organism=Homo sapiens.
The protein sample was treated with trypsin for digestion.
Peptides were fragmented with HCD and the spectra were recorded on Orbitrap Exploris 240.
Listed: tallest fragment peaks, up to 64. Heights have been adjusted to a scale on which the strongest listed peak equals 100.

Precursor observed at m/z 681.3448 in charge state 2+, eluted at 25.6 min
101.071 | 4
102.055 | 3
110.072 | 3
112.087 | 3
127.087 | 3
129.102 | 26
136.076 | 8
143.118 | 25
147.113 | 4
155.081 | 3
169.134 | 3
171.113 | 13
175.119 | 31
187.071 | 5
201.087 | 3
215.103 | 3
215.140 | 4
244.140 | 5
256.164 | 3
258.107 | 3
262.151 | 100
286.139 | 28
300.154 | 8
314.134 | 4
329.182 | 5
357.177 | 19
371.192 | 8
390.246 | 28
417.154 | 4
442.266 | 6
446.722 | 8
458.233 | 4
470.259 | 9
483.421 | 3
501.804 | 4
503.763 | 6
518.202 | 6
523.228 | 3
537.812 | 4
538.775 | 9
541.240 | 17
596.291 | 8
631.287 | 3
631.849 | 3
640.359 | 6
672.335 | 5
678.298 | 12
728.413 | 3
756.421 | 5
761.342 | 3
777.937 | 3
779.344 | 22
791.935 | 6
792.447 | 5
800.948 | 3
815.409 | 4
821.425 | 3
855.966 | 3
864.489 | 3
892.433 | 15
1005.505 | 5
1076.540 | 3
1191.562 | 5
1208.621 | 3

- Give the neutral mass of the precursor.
  1360.675 Da, obtained as 2 × (m/z − 1.00728).

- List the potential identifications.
  AVDALLTHC[Trioxidation]KSR
Match probability: 0.90

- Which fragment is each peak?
  110.072 -> immonium H | 112.087 -> immonium R-NH3 | 143.118 -> a2+ | 171.113 -> b2+ | 175.119 -> y1+ | 187.071 -> internal DA | 215.103 -> internal VD | 215.140 -> internal LT | 244.140 -> y2-H2O+ | 262.151 -> y2+ | 286.139 -> b3+ | 300.154 -> internal DAL | 329.182 -> a4+ | 357.177 -> b4+ | 390.246 -> y3+ | 417.154 -> internal HC[Trioxidation]K | 442.266 -> a5+ | 446.722 -> y7++ | 470.259 -> b5+ | 518.202 -> internal THC[Trioxidation]K | 523.228 -> y4-H2O+ | 538.775 -> y9++ | 541.240 -> y4+ | 596.291 -> y10++ | 672.335 -> prec-H2O++ | 678.298 -> y5+ | 761.342 -> y6-H2O+ | 779.344 -> y6+ | 892.433 -> y7+ | 1005.505 -> y8+ | 1076.540 -> y9+ | 1191.562 -> y10+

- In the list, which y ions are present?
  y1, y2, y3, y4, y5, y6, y7, y8, y9 and y10.